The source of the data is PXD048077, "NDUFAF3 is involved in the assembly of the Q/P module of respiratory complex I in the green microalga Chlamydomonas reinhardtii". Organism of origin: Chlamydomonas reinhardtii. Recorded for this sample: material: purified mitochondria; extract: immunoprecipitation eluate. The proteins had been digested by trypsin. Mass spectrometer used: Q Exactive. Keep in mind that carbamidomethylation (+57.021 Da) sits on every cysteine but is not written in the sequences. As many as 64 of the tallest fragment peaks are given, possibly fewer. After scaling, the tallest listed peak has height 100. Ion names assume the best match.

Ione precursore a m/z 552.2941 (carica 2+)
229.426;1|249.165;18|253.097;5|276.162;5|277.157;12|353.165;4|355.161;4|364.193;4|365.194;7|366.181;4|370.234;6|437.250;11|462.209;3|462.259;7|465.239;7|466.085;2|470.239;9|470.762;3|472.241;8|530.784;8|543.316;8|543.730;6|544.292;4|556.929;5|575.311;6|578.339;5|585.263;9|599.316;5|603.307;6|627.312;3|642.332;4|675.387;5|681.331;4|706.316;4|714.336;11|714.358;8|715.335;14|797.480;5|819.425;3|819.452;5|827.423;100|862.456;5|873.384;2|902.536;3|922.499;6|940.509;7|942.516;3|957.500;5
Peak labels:
462.259	y4
599.316	y5 +H
714.336	y6 +N(+0.98)
827.423	y7 +I
940.509	y8 +L
470.762	y8++
277.157	b2 +YL
642.332	b5 +IN(+0.98)H
922.499	y8-H2O
470.239	b8-H2O++
366.181	internal IN(+0.98)H
Rank 1: YLIN(+0.98)HVSEK - 0.98
Modified residues: deamidation on N4
Theoretical neutral mass: 1102.5659 Da
Bonds covered: 5 of 8
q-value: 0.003
Protein: ATP synthase subunit alpha (atpA, Q96550)
Protein positions: 64-72